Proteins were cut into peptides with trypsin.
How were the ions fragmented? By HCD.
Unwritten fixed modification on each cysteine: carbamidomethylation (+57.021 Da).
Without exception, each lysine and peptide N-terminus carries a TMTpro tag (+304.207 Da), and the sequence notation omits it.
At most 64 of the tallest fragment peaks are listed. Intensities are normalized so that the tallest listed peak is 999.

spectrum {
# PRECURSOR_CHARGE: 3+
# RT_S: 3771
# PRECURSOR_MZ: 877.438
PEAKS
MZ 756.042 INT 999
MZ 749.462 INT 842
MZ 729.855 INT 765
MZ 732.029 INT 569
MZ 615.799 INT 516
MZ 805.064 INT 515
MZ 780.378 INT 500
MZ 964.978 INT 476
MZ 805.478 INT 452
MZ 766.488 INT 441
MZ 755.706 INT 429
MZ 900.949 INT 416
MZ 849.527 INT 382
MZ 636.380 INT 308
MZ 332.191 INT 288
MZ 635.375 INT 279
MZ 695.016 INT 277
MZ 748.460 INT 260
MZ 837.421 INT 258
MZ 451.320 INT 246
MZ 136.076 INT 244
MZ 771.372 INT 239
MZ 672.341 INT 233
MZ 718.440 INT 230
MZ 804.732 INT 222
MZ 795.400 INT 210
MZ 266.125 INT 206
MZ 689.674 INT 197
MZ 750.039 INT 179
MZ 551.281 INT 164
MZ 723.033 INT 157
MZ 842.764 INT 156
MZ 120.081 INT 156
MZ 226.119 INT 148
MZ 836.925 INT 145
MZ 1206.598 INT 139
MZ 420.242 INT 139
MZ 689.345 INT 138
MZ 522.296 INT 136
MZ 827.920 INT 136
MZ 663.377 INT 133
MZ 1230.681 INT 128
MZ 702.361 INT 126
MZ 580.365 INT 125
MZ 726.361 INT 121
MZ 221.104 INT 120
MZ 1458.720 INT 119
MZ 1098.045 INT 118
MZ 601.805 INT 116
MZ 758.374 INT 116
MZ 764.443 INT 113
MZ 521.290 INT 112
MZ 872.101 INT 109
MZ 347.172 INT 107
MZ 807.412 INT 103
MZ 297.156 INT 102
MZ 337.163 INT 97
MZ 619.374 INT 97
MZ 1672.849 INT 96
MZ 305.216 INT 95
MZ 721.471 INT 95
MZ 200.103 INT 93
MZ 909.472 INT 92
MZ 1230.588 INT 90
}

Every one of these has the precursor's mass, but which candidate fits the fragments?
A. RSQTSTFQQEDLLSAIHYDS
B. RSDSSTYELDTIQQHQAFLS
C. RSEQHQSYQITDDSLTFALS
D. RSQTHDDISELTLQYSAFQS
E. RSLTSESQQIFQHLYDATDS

B, RSDSSTYELDTIQQHQAFLS. A count of matched b and y ions gives 0 for A, 15 for B, 1 for C, 0 for D and 1 for E.

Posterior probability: 0.99
Peak labels:
120.08  F immonium
136.08  Y immonium
305.22  tag ion
332.19  b3++
337.16  internal HQA
347.17  internal QAF
551.28  b7++
615.80  b8++
635.38  a3
663.38  b3
672.34  b9++
702.36  y6
729.86  b10++
771.37  b11-H2O++
780.38  b11++
827.92  b12-H2O++
836.93  b12++
837.42  b12++ M+1
900.95  b13++
964.98  b14++
1206.60  b18++
1230.59  b8
1458.72  b10
1672.85  b12